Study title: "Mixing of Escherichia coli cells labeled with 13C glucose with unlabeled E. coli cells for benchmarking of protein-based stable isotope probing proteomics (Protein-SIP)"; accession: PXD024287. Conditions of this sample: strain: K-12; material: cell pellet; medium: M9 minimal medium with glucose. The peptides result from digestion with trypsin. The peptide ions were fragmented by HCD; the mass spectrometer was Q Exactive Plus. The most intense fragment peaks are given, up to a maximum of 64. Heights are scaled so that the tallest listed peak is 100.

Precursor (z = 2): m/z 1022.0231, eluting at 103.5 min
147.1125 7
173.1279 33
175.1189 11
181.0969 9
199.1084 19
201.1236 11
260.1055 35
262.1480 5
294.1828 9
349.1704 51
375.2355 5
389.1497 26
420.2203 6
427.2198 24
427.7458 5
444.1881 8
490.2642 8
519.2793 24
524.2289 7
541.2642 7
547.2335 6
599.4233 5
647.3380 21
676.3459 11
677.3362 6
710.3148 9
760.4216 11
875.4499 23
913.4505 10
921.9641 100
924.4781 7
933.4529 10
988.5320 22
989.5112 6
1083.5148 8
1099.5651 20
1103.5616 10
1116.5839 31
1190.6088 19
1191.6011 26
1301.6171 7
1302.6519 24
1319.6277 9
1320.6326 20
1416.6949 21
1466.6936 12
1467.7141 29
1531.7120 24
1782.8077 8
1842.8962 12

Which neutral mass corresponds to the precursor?
2042.032 Da. Working: subtract the proton mass 1.00728 from the m/z, then multiply by 2.

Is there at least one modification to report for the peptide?
Nope.

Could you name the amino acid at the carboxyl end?
Lysine (K).

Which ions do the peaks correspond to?
y1 +K at 147.1125; y3 +SD at 349.1704; y5 +GI at 519.2793; y6 +Q at 647.3380; y7 +L at 760.4216; y8 +D at 875.4499; y9 +L at 988.5320; y10 +Q at 1116.5839; y11 +W at 1302.6519; y12 +N at 1416.6949; y13 +D at 1531.7120; y16 +PTL at 1842.8962; y16++ at 921.9641; b2 +TV at 201.1236; y10-NH3 at 1099.5651; y16-NH3++ at 913.4505; a2 at 173.1279; internal PT-H2O at 181.0969; internal PT at 199.1084; internal PTLD at 427.2198; internal PTLDN at 541.2642

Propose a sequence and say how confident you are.
- TVPTLDNWQLDLQGISDK [0.99]

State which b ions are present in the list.
b2.